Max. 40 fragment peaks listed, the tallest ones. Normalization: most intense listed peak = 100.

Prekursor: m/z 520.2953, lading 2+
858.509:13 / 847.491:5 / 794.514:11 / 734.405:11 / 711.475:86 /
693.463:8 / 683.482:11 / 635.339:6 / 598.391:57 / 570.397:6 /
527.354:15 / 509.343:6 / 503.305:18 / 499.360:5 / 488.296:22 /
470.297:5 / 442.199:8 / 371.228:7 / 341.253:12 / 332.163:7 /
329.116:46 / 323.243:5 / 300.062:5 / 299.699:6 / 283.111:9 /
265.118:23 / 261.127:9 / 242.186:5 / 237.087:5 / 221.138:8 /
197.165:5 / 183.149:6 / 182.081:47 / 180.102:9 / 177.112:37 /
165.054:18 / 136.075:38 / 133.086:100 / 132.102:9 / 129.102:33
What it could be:
* KLVSVALM[Oxidation]Y | firm
PTMs: oxidation on M8 | Monoisotopic mass: 1038.5784 Da | Intensity explained: 64% | Organism: Homo sapiens | Measured neutral mass: 1038.576 Da
Peaks accounted for: b7 = 711.475, b6 = 598.391, y1 = 182.081, y2 = 329.116, Y immonium = 136.075, y2-CH4SO = 265.118, precursor-CH4SO++ = 488.296, b5 = 527.354, b8 = 858.509, b3 = 341.253, a7 = 683.482, b8-CH4SO = 794.514, y7-CH4SO = 734.405, internal LM[Oxidation] = 261.127, b7-H2O = 693.463, y3 = 442.199, internal SVAL = 371.228, internal ALM[Oxidation] = 332.163, y6-CH4SO = 635.339, b5-H2O = 509.343, b6++ = 299.699, a6 = 570.397, b2 = 242.186, y8-CH4SO = 847.491, a5 = 499.360, b3-H2O = 323.243

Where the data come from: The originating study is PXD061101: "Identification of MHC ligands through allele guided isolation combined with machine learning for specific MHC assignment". The sample was obtained from Homo sapiens. No protease step here; the peptides were measured undigested. The instrument in this experiment was Q Exactive; ions were fragmented by HCD.